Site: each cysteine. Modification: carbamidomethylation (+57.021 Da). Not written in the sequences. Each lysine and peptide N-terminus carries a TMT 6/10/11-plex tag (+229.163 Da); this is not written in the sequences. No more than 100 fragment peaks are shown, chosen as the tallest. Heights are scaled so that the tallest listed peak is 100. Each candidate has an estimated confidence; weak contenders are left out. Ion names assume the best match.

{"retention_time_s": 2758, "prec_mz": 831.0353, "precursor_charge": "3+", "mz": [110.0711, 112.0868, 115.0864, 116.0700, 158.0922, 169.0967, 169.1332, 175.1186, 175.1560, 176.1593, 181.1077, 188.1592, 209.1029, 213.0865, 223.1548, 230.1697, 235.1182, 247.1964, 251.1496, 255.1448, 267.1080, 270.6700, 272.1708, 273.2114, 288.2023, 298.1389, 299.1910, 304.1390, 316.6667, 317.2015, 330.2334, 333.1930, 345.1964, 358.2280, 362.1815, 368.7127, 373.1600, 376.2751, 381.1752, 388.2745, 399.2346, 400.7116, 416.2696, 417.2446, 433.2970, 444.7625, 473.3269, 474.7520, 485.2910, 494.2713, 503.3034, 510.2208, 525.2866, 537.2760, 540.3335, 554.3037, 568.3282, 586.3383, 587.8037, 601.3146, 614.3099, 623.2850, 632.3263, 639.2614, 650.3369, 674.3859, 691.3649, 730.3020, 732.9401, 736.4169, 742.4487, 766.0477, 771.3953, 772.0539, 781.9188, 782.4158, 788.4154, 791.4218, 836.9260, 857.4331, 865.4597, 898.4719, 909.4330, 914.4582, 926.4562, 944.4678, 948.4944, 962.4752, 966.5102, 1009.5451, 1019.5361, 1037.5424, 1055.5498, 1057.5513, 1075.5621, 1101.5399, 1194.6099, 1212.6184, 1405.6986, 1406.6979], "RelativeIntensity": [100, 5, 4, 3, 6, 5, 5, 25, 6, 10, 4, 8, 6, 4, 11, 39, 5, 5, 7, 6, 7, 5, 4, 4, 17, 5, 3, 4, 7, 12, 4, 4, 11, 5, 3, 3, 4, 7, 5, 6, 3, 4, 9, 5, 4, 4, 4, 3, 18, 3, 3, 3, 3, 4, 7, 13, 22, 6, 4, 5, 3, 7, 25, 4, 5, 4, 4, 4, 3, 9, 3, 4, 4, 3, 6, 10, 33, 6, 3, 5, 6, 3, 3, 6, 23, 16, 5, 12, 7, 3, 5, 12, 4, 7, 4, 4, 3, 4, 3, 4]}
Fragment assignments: 175.1186 y1, 288.2023 y2, 417.2446 y3, 554.3037 y4, 691.3649 y5, 788.4154 y6, 317.2015 b1, 416.2696 b2, 730.3020 b4, 158.0922 y1-NH3, 399.2346 y3-H2O, 537.2760 y4-NH3, 771.3953 y6-NH3, 857.4331 y7-H3PO4, 944.4678 y8-H3PO4, 1057.5513 y9-H3PO4, 1194.6099 y10-H3PO4, 485.2910 b3-H3PO4, 632.3263 b4-H3PO4, 1101.5399 b9-H3PO4, 388.2745 a2, 169.0967 internal PA, 181.1077 internal AH-CO, 209.1029 internal AH, 223.1548 internal HI-CO, 235.1182 internal PH, 251.1496 internal HI, 267.1080 internal HE, 298.1389 internal PAE, 110.0711 imm H, 112.0868 imm R-NH3, 230.1697 cleaved tag
Leading candidate: SVS(+79.97)M(+15.99)PAETAHISS(+79.97)PHHELR
Certainty: 0.55
Close rivals: SVSM(+15.99)PAET(+79.97)AHISS(+79.97)PHHELR (0.25)
Measured neutral mass: 2490.084 Da

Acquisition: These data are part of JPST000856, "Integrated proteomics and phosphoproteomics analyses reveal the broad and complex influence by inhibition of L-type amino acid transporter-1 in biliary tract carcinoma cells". This sample is of Homo sapiens origin. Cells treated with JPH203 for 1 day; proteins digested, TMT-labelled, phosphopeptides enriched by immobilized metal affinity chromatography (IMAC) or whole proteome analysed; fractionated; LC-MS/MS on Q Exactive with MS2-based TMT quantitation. Sample details: strain: KKU-100; material: biliary tract cancer cells; extract: IMAC phosphopeptide enrichment. Proteolytic enzyme: trypsin. MS used: Q Exactive.